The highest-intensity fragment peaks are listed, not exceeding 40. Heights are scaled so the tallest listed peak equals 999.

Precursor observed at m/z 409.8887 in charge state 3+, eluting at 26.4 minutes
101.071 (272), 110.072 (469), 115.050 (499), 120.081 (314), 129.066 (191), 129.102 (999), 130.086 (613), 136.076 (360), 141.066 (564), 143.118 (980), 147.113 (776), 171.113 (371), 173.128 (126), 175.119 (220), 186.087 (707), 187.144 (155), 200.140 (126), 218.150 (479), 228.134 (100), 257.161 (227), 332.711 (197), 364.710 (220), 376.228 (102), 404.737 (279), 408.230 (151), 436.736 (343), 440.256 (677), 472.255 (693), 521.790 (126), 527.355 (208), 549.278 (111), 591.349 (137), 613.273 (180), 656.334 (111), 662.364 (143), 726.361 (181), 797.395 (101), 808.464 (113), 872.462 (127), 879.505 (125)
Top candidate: GGAVAGSHM(ox)LLAK
Est. probability: 99%
Modified residues: oxidation on M9
Error: +0.1 ppm
Cleavages seen: 9 of 12
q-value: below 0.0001
Order taken from the database: M9-L11
Interpreted peaks:
101.071 272 int. GA-CO
110.072 469 immonium H
115.050 499 b2
120.081 314 ?
129.066 191 int. GA
129.102 999 y1-H2O
130.086 613 y1-NH3
136.076 360 ?
141.066 564 ?
143.118 980 int. AV-CO
147.113 776 y1
171.113 371 int. AV
173.128 126 ?
175.119 220 ?
186.087 707 b3
187.144 155 ?
200.140 126 y2-H2O
218.150 479 y2
228.134 100 int. GAV
257.161 227 ?
332.711 197 y6-CH4SO++
364.710 220 y6++
376.228 102 y7-CH4SO++
404.737 279 y8-CH4SO++
408.230 151 y7++
436.736 343 y8++
440.256 677 y9-CH4SO++
472.255 693 y9++
521.790 126 y10++
527.355 208 y5-CH4SO
549.278 111 ?
591.349 137 y5
613.273 180 ?
656.334 111 ?
662.364 143 ?
726.361 181 ?
797.395 101 ?
808.464 113 y8-CH4SO
872.462 127 y8
879.505 125 y9-CH4SO

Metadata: The sample comes from Drosophila melanogaster. Enzymatic digestion was performed using trypsin. How were the spectra acquired? On Q Exactive, using HCD.